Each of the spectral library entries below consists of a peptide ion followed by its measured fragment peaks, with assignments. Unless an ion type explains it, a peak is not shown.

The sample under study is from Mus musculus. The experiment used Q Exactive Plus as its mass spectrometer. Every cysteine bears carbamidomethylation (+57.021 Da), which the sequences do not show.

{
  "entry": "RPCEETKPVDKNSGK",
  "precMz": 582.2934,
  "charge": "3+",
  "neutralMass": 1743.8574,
  "m_z": [129.102, 130.086, 147.112, 169.134, 186.124, 197.128, 204.134, 230.149, 291.167, 324.669, 405.207, 414.220, 422.729, 442.207, 451.217, 486.776, 499.739, 533.304, 537.297, 543.231, 576.290, 576.621, 606.790, 607.289, 630.319, 644.274, 648.327, 670.834, 671.334, 672.275, 745.325, 746.339, 747.400, 748.391, 755.321, 773.324, 794.881, 799.878, 800.377, 826.436, 827.424, 844.451, 883.406, 884.417, 901.419],
  "int": [1000, 38, 68, 97, 38, 37, 65, 97, 83, 27, 54, 34, 557, 56, 29, 34, 97, 105, 62, 45, 178, 334, 50, 54, 35, 42, 177, 32, 34, 294, 85, 47, 118, 42, 60, 395, 42, 41, 70, 63, 64, 662, 33, 36, 420],
  "label": ["y1-H2O+", "y1-NH3+", "y1+", "internal-PV-CO", "y2-H2O+", "internal-PV", "y2+", "internal-TK", "y3+", "y6++", "y4+", "y8-NH3++", "y8++", "b7-H2O++", "b7++", "y9++", "b8++", "y5+", "y10++", "b4+", "parent-H2O+++", "parent-NH3+++", "b10++", "b10++ iso1", "y6-H2O+", "a5+", "y6+", "b11++", "b11++ iso1", "b5+", "a6+", "a6+ iso1", "y7+", "y7+ iso1", "b6-H2O+", "b6+", "y14++", "b14++", "b14++ iso1", "y8-H2O+", "y8-NH3+", "y8+", "b7-H2O+", "b7-H2O+ iso1", "b7+"]
}
ID confidence: 0.99